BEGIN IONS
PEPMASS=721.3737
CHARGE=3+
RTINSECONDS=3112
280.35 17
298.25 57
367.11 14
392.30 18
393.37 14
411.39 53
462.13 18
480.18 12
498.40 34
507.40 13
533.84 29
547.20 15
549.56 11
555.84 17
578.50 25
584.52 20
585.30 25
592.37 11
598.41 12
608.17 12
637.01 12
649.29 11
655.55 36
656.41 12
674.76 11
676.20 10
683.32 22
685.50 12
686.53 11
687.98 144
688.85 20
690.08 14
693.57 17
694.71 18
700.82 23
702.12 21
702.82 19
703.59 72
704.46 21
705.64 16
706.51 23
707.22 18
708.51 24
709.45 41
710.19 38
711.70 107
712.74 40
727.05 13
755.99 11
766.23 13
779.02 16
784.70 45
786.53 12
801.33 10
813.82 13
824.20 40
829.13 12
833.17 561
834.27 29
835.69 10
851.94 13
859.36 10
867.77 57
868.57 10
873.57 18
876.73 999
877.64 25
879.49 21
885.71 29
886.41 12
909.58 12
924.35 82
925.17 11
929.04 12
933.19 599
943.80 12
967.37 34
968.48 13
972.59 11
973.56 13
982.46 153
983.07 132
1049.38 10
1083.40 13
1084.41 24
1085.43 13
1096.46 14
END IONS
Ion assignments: 706.51 = y7 | 533.84 = y10++ | 833.17 = y16++ | 876.73 = y17++ | 933.19 = y18++ | 982.46 = y19++ | 687.98 = y20+++ | 298.25 = b3 | 411.39 = b4 | 498.40 = b5 | 924.35 = y18-H2O++ or y18-NH3++
Peptide: TPVISPDGTVEVNFKGETGSK 0.99
Formula: C94H152N24O34; Calculated mass: 2161.0903 Da; Matched intensity: 62%; Protein match: Uncharacterized protein (A0A8W8NR62); Position in protein: 418-438; Organism: Magallana gigas

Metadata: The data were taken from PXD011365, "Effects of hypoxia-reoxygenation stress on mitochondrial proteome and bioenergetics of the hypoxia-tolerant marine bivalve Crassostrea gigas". Organism: Magallana gigas. Recorded for this sample: material: gill mitochondria. Protein digestion was performed with trypsin. Dissociation method: CID. The fragment scans are low resolution (about ±0.5 m/z).